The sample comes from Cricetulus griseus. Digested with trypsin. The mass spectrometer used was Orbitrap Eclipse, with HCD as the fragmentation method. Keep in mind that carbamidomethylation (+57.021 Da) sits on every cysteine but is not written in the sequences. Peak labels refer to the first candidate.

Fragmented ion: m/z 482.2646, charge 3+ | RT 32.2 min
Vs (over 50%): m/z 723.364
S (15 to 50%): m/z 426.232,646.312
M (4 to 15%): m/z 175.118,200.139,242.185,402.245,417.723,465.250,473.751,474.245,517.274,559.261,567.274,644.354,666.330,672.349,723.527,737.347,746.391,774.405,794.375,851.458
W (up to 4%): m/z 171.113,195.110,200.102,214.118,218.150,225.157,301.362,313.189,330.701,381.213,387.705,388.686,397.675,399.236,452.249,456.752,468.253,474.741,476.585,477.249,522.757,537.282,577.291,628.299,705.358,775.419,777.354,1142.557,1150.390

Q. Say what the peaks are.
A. {"175.118": "y1", "402.245": "y3", "517.274": "y4", "646.312": "y5", "774.405": "y6", "387.705": "y6^2", "628.299": "y5-H2O", "476.585": "precursor-NH3^3"}

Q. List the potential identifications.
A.
  RLQCLKEDVQR: 90%
Probably co-isolated: LKGVGESFK, 2+, precursor 482.77. Ions: b2 242.185, y3 381.213, y5 567.274, y7 723.364, y8 851.458